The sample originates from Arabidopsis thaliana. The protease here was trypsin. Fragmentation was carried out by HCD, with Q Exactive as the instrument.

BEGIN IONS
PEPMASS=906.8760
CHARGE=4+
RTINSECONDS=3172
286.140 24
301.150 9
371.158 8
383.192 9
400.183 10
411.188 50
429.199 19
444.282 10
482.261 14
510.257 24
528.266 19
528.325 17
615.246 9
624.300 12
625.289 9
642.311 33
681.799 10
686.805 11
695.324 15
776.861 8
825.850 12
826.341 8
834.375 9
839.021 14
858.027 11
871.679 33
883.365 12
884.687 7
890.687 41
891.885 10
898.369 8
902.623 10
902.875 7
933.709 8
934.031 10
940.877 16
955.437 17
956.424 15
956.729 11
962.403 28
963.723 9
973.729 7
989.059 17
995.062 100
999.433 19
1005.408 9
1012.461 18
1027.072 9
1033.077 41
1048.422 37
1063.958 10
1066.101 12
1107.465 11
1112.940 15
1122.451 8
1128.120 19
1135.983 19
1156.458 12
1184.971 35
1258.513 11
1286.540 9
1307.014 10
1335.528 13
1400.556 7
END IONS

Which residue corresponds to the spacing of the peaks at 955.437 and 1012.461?
A gap of 57.024 fits glycine (G), residue mass 57.021.

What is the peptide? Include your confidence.
EIGEVNPSEGPM[+15.9949]GSESQDDYDNYERDS[+79.9663]PQRK 99%

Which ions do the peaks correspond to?
internal GEV at 286.140, internal PSEG at 371.158, internal GEVN at 400.183, b4-H2O+ at 411.188, b4+ at 429.199, b5-H2O+ at 510.257, b5+ at 528.266, y4+ at 528.325, internal PSEGPM[+15.9949] at 615.246, b6-H2O+ at 624.300, b6-NH3+ at 625.289, b6+ at 642.311, y10++ at 686.805, y5+ at 695.324, y12-H3PO4++ at 776.861, y12++ at 825.850, y13-H3PO4++ at 834.375, y21+++ at 871.679, y13++ at 883.365, y22+++ at 890.687, y14-H3PO4++ at 891.885, precursor-NH3++++ at 902.623, precursor-NH3++++ isotope at 902.875, y23+++ at 933.709, y14++ at 940.877, b9+ at 955.437, y25+++ at 995.062, y16-H3PO4++ at 999.433, b10+ at 1012.461, y26+++ at 1033.077, y16++ at 1048.422, y17-H3PO4++ at 1063.958, y27+++ at 1066.101, y18-H3PO4++ at 1107.465, y17++ at 1112.940, y29+++ at 1128.120, y19-H3PO4++ at 1135.983, y18++ at 1156.458, y19++ at 1184.971, y22-H3PO4++ at 1286.540, y21++ at 1307.014, y22++ at 1335.528

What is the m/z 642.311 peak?
The m/z 642.311 peak is b6+, meaning the first 6 residues (EIGEVN), charge 1+.

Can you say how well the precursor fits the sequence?
m/z calculated: 906.8731. Resulting error: +3.2 ppm.

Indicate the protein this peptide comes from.
SUPPRESSOR-OF-WHITE-APRICOT/SURP RNA-binding domain containing protein 1 (SWAP1, O49570), residues 546 to 576.